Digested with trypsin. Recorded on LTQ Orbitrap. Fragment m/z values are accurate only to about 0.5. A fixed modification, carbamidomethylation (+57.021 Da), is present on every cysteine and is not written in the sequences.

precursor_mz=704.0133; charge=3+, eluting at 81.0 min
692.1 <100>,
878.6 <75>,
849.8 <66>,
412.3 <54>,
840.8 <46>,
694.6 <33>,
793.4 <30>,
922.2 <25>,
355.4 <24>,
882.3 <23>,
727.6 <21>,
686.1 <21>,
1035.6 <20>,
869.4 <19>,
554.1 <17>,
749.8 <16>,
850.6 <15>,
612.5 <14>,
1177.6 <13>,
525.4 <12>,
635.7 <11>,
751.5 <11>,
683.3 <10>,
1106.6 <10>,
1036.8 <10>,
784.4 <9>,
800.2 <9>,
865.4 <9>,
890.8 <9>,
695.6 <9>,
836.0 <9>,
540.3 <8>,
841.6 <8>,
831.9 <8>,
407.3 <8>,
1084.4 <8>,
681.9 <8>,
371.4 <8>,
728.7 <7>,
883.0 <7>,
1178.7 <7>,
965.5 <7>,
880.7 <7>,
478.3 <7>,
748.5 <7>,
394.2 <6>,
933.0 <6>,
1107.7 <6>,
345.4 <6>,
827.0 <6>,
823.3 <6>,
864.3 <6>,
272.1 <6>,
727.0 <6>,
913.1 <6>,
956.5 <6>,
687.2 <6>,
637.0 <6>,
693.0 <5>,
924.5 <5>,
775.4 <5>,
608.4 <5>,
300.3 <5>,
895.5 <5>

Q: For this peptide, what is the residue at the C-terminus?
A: Arginine (R).

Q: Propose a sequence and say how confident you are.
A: EHAPSIIFMDEIDSIGSSR(+6.02) (prob. 99%)

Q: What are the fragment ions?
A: b12(2+) at 692.1 | b16(2+) at 878.6 | b15(2+) at 849.8 | y4 at 412.3 | y8 at 840.8 | b14(2+) at 793.4 | b17(2+) at 922.2 | y3 at 355.4 | y7 at 727.6 | b13(2+) at 749.8 | y6 at 612.5 | y5 at 525.4 | b11(2+) or b6 at 635.7 | b14-18(2+) at 784.4 | y8 13C at 841.6 | y12(2+) at 681.9 | y7 13C at 728.7 | b7 at 748.5 | y11(2+) at 608.4 | b8 at 895.5

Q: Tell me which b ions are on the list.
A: b7, b8, b12, b13, b14, b15, b16 and b17.

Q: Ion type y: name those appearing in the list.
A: y3, y4, y5, y6, y7, y8, y11 and y12.

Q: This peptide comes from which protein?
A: 26S proteasome regulatory subunit 8 (Psmc5, P62196), residues 240 to 258.